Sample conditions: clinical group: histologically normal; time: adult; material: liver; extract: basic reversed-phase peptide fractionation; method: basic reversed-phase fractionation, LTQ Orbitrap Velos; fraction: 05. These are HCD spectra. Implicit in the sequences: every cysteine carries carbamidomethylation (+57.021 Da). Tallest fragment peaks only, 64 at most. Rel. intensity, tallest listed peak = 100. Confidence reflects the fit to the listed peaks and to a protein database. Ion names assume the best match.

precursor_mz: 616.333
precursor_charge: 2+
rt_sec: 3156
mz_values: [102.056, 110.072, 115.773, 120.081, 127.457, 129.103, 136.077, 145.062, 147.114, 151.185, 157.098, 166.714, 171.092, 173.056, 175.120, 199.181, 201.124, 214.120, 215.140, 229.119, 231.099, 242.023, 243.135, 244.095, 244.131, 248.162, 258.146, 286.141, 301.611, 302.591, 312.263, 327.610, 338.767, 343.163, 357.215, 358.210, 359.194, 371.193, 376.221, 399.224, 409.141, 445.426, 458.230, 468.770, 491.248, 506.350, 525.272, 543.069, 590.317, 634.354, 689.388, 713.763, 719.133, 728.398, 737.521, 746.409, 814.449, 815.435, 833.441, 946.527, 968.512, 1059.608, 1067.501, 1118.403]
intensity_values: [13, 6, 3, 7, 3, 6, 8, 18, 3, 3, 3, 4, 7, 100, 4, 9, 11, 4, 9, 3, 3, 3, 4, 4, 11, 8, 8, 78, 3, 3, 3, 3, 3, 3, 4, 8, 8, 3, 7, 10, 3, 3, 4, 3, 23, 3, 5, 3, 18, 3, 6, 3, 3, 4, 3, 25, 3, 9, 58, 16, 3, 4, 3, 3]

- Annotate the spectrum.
  b1 173.056
b2 286.141
y8 833.441
y7 746.409
y4 491.248
y5 590.317
a1 145.062
y9 946.527
Imm-E 102.056
int. SGV 244.131
int. LS 201.124
b3 399.224
y8-H2O 815.435
a2 258.146
y3-H2O 358.210
y2 248.162
y3-NH3 359.194
y3 376.221
y1-H2O 129.103
y6 689.388
b5-H2O 525.272
int. DQ 244.095
y7-H2O 728.398
y10 1059.608
int. LSGV 357.215
int. GVVD 371.193
y1 147.114
int. VDQ 343.163
int. GV 157.098

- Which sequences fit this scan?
  (+43.01)-ELLSGVVDQTK (confident, 99%)

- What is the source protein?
  Electrogenic aspartate/glutamate antiporter SLC25A13, mitochondrial (SLC25A13, Q9UJS0), residues 59 to 69.

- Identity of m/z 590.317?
  m/z 590.317 corresponds to y5, i.e. the last 5 residues (VDQTK), charge 1+.

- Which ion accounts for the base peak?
  m/z 173.056: b1, the first residue (E), charge 1+.

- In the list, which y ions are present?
  y1, y2, y3, y4, y5, y6, y7, y8, y9 and y10.